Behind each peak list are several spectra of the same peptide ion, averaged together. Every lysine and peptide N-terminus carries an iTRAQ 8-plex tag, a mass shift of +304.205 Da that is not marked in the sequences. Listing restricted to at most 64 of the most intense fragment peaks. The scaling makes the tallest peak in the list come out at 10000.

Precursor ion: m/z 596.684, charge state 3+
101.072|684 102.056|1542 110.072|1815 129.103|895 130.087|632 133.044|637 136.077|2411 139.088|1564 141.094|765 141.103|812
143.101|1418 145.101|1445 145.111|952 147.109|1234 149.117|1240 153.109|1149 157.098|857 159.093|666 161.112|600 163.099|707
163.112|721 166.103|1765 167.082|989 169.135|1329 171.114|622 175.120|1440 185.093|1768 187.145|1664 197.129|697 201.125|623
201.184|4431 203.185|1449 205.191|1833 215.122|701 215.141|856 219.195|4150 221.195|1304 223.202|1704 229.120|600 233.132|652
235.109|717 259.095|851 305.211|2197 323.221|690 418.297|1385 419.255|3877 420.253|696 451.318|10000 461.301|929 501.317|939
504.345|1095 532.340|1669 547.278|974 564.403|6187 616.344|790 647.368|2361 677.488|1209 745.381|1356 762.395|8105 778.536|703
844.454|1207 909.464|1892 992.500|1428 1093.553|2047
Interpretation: NLDDFTTLLK (99%)
PTMs: only the fixed ones; Elemental formula: C67[13C]14H134N18[15N]2O24; From protein: Aldehyde reductase YahK (yahK, P75691); Residues whose order the peaks leave open: none
Peaks accounted for:
- 187.145: TL-CO internal
- 197.129: TL-H2O internal
- 201.125: LD-CO internal
- 215.141: TL internal
- 229.120: LD internal
- 305.211: cleaved tag
- 419.255: b1
- 420.253: b1 13C
- 451.318: y1
- 504.345: a2
- 532.340: b2
- 564.403: y2
- 647.368: b3
- 677.488: y3
- 762.395: b4
- 778.536: y4
- 909.464: b5
- 992.500: b6-H2O
- 1093.553: b7-H2O

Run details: The sample was sourced from Escherichia coli. The technique used to fragment the peptides was HCD.